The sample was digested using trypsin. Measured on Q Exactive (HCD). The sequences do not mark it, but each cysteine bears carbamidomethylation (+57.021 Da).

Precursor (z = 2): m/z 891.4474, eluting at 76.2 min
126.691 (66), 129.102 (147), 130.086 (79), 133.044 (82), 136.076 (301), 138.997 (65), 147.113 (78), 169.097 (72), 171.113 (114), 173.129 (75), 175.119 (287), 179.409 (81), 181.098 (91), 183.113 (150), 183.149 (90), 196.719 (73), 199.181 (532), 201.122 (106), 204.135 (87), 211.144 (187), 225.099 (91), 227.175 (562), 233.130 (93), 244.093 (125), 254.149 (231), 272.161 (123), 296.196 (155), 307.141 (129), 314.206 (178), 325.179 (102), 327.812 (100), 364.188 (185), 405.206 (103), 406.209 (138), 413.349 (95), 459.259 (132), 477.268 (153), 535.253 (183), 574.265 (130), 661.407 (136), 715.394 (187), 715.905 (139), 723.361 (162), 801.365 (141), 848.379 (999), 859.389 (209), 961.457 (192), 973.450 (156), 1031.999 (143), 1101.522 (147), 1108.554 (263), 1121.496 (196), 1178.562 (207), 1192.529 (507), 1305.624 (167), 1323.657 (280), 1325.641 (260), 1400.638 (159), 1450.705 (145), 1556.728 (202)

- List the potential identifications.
  LISYLACIPSEEVCK, 99%

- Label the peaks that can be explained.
  * 147.113 = y1+
* 307.141 = y2+
* 406.209 = y3+
* 535.253 = y4+
* 848.379 = y7+
* 961.457 = y8+
* 1121.496 = y9+
* 1192.529 = y10+
* 1305.624 = y11+
* 227.175 = b2+
* 314.206 = b3+
* 477.268 = b4+
* 129.102 = y1-H2O+
* 130.086 = y1-NH3+
* 296.196 = b3-H2O+
* 459.259 = b4-H2O+
* 199.181 = a2+
* 173.129 = internal IS-CO
* 183.113 = internal IS-H2O
* 183.149 = internal IP-CO
* 201.122 = internal IS
* 211.144 = internal IP
* 364.188 = internal ISY
* 133.044 = immonium C(cam)
* 136.076 = immonium Y